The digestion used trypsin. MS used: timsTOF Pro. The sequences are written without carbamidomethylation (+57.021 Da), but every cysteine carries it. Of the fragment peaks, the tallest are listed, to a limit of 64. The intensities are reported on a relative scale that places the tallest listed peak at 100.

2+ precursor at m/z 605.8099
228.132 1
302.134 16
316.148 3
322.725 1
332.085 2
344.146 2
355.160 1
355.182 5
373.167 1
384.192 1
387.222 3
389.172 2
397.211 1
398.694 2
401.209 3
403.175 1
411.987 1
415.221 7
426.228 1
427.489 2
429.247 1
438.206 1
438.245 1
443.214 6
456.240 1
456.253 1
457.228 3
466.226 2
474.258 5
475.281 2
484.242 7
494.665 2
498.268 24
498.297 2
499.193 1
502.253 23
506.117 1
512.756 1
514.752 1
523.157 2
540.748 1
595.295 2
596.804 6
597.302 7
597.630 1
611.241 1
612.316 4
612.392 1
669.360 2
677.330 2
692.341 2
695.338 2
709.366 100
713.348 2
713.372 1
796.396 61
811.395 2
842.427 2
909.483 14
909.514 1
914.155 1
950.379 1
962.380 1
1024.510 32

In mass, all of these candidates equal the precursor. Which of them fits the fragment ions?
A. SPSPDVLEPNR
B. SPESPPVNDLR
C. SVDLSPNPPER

SVDLSPNPPER, listed as C.

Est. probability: 0.99
Interpreted peaks: y3 = 401.21, y4 = 498.27, y5 = 612.32, y6 = 709.37, y6^2+ = 355.18, y7 = 796.40, y7^2+ = 398.69, y8 = 909.48, y9 = 1024.51, y9^2+ = 512.76, b3 = 302.13, b4 = 415.22, b5 = 502.25, b7 = 713.35, y3-NH3 = 384.19, y5-NH3 = 595.30, y6-NH3 = 692.34, b4-H2O = 397.21, b5-H2O = 484.24, b7-H2O = 695.34, a4 = 387.22, a5 = 474.26, p-H2O^2+ = 596.80, p-NH3^2+ = 597.30, internal-DLS = 316.15